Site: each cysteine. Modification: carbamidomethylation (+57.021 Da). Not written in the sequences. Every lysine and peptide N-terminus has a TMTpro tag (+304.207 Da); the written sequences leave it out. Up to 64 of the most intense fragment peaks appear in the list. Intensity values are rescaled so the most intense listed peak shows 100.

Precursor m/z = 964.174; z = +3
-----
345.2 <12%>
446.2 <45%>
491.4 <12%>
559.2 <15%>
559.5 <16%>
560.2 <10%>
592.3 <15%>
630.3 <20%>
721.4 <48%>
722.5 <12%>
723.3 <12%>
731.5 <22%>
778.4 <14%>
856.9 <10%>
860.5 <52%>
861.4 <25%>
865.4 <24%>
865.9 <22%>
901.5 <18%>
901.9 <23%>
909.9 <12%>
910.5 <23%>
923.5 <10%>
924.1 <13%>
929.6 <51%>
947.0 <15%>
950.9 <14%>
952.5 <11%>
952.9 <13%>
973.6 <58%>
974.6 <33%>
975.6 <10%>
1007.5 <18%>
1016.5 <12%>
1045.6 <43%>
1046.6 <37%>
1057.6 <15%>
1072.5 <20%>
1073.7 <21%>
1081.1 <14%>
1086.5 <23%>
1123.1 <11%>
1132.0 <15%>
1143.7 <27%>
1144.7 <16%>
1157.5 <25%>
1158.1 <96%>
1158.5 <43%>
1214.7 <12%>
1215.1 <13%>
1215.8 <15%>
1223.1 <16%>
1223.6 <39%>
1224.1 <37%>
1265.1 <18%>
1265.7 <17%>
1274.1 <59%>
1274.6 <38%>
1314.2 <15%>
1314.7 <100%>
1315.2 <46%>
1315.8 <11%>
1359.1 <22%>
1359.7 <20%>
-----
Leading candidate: SVTEGPGINDNGSGSAAVLETALTVAR
Probability correct: 99%
Calculated mass: 2889.5004 Da; Matched intensity: 44%; Bond coverage: 16 of 26; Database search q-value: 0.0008; Taxon: Streptomyces formicae; Neutral mass: 2889.500 Da
Labelled peaks: {"y3": 345.2, "y4": 446.2, "b2": 491.4, "y5": 559.5, "b3": 592.3, "y6": 630.3, "b4": 721.4, "b4 M+1": 722.5, "y7": 731.5, "b5": 778.4, "y8": 860.5, "y8 M+1": 861.4, "b16-H2O++": 865.4, "b17++": 909.9, "y19++": 923.5, "y9": 973.6, "y9 M+1": 974.6, "b8": 1045.6, "y10": 1072.5, "y11": 1143.7, "y11 M+1": 1144.7, "y12": 1214.7, "b23++": 1223.6, "b24++": 1274.1, "b10": 1274.6, "b25-H2O++": 1314.2}

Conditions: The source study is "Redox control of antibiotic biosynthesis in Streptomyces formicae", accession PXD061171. The sample under study is from Streptomyces formicae. The sample: material: whole-cell biomass; medium: SFM agar; time: 5 days growth. The protease used was trypsin. Instrument: Orbitrap Eclipse (fragmentation by CID). Expect fragment mass errors of up to 0.5 m/z.